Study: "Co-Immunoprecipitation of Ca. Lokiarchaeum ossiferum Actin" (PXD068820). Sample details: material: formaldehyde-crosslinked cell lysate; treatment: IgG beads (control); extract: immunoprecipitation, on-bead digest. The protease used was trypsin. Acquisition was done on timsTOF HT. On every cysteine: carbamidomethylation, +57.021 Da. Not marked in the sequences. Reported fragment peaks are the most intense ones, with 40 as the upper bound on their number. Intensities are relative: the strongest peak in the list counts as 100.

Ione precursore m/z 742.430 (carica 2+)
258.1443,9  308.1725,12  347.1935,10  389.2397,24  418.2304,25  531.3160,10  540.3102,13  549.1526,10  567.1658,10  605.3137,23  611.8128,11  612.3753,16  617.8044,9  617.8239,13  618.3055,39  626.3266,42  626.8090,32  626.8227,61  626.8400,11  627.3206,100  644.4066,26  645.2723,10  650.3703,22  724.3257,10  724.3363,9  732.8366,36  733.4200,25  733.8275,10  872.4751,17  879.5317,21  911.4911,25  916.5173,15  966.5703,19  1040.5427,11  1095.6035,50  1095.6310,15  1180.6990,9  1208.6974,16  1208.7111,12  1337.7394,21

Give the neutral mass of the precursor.
1482.845 Da, calculated as (m/z − 1.00728) × 2.

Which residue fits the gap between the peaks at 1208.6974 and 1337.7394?
They sit 129.0420 apart, and that matches glutamate (E) (residue mass 129.0426).

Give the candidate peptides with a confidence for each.
ALLSARPAVSEIEK
How sure: confident

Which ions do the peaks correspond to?
y2-H2O 258.1443
y3 389.2397
y5 605.3137
b6 612.3753
y12²⁺ 650.3703
p-H2O²⁺ 733.4200
y8 872.4751
b9 879.5317
b10 966.5703
b11 1095.6035
a12 1180.6990
b12 1208.6974
b13 1337.7394

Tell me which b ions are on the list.
b6, b9, b10, b11, b12 and b13.

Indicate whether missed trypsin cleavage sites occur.
It has none.